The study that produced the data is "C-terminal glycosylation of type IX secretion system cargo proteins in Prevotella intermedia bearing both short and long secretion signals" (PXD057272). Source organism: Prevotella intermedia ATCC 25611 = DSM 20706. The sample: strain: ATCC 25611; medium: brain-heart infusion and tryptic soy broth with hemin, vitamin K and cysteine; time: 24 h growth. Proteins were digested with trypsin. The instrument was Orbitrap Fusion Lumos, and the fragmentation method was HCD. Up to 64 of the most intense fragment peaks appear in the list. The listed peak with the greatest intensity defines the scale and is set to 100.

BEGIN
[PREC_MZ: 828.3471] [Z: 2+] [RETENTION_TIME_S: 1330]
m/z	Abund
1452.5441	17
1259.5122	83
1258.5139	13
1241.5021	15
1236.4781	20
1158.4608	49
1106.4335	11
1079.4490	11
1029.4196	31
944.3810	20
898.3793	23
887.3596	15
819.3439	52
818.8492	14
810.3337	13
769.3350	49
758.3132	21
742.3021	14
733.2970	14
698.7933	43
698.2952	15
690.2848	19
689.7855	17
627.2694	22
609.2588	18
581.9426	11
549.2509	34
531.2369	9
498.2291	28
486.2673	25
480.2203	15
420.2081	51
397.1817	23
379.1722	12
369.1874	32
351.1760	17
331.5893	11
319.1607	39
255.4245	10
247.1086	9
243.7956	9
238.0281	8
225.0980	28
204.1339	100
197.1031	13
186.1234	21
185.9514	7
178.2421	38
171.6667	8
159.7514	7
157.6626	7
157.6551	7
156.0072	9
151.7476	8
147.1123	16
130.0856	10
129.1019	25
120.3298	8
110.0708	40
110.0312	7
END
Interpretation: ATSHTEMQ[+0.9840]GYETDGK
Chance of being right: 99%
PTMs: deamidation on Q8
Chemical formula: C67H102N18O29S
Intensity explained: 79%
Bond coverage: 13 of 14
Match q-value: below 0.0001
Residues the ladder does not order: A1-T2
Fragment assignments:
110.0708: H immonium
129.1019: y1-H2O
130.0856: y1-NH3
147.1123: y1
186.1234: y2-H2O
197.1031: int SH-CO
204.1339: y2
225.0980: int SH
319.1607: y3
369.1874: a4
379.1722: b4-H2O
397.1817: b4
420.2081: y4
480.2203: b5-H2O
498.2291: b5
531.2369: y5-H2O
549.2509: y5
609.2588: b6-H2O
627.2694: b6
689.7855: y12-H2O(2+)
690.2848: y12-H2O(2+) M+1
698.7933: y12(2+)
733.2970: y13-H2O(2+)
742.3021: y13(2+)
758.3132: b7
769.3350: y7
819.3439: p-H2O(2+)
887.3596: b8
898.3793: y8
944.3810: b9
1029.4196: y9
1158.4608: y10
1236.4781: b11
1241.5021: y11-H2O
1259.5122: y11
1452.5441: b13